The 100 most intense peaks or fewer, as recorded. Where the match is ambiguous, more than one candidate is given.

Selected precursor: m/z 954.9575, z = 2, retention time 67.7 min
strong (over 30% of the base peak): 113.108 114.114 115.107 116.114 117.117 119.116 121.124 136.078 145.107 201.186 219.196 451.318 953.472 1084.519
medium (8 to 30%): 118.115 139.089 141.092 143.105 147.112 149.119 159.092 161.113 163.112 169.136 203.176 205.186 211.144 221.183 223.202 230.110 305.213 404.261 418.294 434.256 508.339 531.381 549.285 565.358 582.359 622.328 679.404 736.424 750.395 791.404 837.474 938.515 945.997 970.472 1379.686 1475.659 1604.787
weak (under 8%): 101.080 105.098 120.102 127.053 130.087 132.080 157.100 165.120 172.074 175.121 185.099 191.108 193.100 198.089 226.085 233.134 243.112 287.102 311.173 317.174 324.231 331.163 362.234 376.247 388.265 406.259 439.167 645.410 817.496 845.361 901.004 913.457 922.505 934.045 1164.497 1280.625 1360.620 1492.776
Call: [iTRAQ8plex]-EDLEC[Methylthio]SHYMK[iTRAQ8plex]
Confidence in the match: 99%
Also possible: none close
PTMs: an iTRAQ 8-plex tag on the N-terminus, methylthio (MMTS) blocking on C5 and an iTRAQ 8-plex tag on K10
Formula: C67[13C]14H129N19[15N]2O25S3
Calculated mass: 1907.9041 Da
Matched intensity: 42%
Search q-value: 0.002
Neutral mass: 1907.900 Da
Order not shown by the fragments: L3-E4, C5-H7
Assignments: 451.318 is y_1, 582.359 is y_2, 1360.620 is y_8, 1475.659 is y_9, 434.256 is b_1, 549.285 is b_2, 791.404 is b_4, 1164.497 is b_7, 406.259 is a_1, 136.078 is immonium Y, 305.213 is intact tag, 113.108 is reporter, 114.114 is reporter, 115.107 is reporter, 116.114 is reporter, 117.117 is reporter, 118.115 is reporter, 119.116 is reporter, 120.102 is reporter

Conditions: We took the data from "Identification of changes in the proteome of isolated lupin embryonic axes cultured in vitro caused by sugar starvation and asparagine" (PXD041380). Organisms in this study: Lupinus albus and Lupinus mutabilis. Experimental condition: material: embryonic axes; time: 96 h in vitro culture; medium: Heller medium. The sample was digested using trypsin. Instrument | Q Exactive.